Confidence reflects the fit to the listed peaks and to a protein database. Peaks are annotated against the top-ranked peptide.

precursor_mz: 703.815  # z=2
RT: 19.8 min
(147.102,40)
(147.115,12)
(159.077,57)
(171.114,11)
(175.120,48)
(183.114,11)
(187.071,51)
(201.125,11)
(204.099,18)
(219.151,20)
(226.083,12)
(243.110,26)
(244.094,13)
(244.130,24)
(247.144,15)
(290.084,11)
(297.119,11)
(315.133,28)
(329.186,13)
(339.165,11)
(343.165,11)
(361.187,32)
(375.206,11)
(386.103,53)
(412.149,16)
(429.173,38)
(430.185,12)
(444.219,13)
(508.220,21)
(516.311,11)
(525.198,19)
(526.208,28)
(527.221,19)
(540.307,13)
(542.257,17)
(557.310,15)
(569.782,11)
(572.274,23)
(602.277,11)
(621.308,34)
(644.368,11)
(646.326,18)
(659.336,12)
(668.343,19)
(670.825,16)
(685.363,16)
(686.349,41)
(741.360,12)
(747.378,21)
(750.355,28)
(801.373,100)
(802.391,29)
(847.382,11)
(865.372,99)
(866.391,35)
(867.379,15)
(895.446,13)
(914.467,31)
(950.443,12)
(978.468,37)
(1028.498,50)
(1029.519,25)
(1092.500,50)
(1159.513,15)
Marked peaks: 175.12 [y1 +R], 361.19 [y3 +GE], 508.22 [y4 +M[Oxidation]], 621.31 [y5 +L], 750.36 [y6 +E], 865.37 [y7 +D], 978.47 [y8 +I], 1092.50 [y9 +N], 187.07 [b2 +DA], 315.13 [b3 +Q], 429.17 [b4 +N], 542.26 [b5 +I], 444.22 [y4-CH4SO], 557.31 [y5-CH4SO], 686.35 [y6-CH4SO], 801.37 [y7-CH4SO], 1028.50 [y9-CH4SO], 602.28 [y10-NH3²⁺], 297.12 [b3-H2O], 412.15 [b4-NH3], 159.08 [a2], 343.17 [int NID]
ID: DAQNIDELM[Oxidation]GER
P(correct): 99%
Elemental formula: C55H91N17O24S; Theoretical neutral mass: 1405.6144 Da; Intensity explained: 52%; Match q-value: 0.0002; Observed mass: 1405.615 Da

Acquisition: Proteins were proteolysed with trypsin. Fragmentation by HCD; spectra measured on Orbitrap Exploris 240.